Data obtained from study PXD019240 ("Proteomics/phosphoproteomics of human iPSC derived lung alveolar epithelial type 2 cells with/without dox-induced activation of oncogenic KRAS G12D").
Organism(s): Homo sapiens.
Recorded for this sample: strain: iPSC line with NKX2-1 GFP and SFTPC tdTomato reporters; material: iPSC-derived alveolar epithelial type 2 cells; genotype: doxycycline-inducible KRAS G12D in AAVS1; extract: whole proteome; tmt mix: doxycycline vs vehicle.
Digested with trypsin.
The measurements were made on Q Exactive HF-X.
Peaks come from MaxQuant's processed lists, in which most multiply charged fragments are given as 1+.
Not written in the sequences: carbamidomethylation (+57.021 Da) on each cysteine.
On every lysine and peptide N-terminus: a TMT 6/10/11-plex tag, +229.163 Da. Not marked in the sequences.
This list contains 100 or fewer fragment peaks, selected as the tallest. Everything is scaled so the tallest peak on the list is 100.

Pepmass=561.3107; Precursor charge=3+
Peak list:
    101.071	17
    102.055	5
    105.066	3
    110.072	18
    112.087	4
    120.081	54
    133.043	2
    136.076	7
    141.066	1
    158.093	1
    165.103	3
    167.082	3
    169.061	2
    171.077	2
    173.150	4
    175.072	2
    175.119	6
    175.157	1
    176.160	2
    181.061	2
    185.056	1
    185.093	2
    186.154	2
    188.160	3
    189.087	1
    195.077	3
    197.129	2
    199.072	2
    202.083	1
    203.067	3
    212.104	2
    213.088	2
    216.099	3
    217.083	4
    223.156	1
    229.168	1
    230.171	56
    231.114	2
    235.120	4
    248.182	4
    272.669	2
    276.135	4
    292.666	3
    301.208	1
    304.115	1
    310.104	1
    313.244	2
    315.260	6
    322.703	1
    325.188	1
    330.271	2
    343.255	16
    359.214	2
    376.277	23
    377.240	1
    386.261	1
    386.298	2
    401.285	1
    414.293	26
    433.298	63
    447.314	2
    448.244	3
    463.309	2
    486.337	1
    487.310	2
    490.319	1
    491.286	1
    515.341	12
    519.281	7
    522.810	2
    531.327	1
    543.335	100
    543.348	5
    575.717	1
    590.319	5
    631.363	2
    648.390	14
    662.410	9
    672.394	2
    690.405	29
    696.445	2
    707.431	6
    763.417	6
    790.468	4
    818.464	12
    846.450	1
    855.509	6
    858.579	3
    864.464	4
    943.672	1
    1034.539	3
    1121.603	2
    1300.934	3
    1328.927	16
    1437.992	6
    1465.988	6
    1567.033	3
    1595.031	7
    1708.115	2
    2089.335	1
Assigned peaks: [(376.277, "y1 +K"), (433.298, "y2 +G"), (648.390, "y4 +SQ"), (763.417, "y5 +D"), (864.464, "y6 +T"), (343.255, "b1 +L"), (414.293, "b2 +A"), (543.335, "b3 +E"), (690.405, "b4 +F"), (818.464, "b5 +Q"), (1034.539, "b7 +TD"), (543.348, "y3-H2O"), (272.669, "y3-NH3 2+"), (631.363, "y4-NH3"), (846.450, "y6-H2O"), (672.394, "b4-H2O"), (315.260, "a1"), (386.298, "a2"), (515.341, "a3"), (662.410, "a4"), (790.468, "a5"), (175.072, "int DS-CO"), (185.056, "int DS-H2O"), (189.087, "int TD-CO"), (199.072, "int TD-H2O"), (203.067, "int DS"), (216.099, "int SQ"), (217.083, "int TD"), (276.135, "int FQ"), (304.115, "int TDS"), (101.071, "imm Q"), (102.055, "imm E"), (120.081, "imm F"), (230.171, "intact tag")]
Suggested sequence: LAEFQTDSQGK, probability 99%
Mods: only the fixed ones; Molecular formula: C68[13C]8H122N16[15N]2O24; Precursor mass error: +0.8 ppm; Intensity explained: 71%; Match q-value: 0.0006; Source protein: Dipeptidyl peptidase 9 (DPP9, Q86TI2); Precursor neutral mass: 1680.910 Da; Order not fixed by the main ion series: S8-Q9